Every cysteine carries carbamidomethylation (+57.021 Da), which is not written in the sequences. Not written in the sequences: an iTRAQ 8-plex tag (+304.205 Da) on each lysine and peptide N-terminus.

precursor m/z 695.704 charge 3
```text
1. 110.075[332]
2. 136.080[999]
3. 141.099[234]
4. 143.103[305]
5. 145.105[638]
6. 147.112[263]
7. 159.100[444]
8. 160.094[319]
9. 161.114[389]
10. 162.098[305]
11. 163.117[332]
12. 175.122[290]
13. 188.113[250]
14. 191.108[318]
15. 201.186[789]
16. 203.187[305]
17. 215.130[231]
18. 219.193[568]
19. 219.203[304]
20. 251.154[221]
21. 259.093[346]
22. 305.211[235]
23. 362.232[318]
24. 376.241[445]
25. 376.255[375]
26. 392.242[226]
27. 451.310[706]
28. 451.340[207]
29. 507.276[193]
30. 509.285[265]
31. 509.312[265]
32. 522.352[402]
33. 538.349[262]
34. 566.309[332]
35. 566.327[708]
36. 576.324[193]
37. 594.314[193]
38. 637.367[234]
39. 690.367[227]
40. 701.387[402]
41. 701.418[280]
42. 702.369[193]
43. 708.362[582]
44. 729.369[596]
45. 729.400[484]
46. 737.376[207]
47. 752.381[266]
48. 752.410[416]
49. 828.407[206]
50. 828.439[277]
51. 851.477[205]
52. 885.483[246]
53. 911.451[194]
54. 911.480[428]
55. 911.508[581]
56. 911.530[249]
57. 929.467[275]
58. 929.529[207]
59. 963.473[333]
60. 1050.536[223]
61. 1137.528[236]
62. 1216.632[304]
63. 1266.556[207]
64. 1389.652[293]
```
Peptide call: GFGYVTFASVDDAK
Est. probability: 0.99
Lower-ranked matches: nothing close
Mods: only the fixed ones; Formula: C82[13C]14H145N21[15N]2O28; Monoisotopic mass: 2084.1040 Da; Backbone bonds with an ion: 8 of 13
What each peak is: 451.31 -> y1+; 522.35 -> y2+; 752.41 -> y4+; 851.48 -> y5+; 362.23 -> b1+; 509.31 -> b2+; 566.33 -> b3+; 729.40 -> b4+; 911.48 -> b6-H2O+; 1216.63 -> b9-H2O+; 305.21 -> whole tag

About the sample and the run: Organism: Arachis hypogaea. Sample conditions: run type: fraction series; material: shell; extract: high-pH reversed-phase peptide fraction; itraq channels: mixed treatment conditions. Protein cleavage by trypsin. MS used: TripleTOF 5600.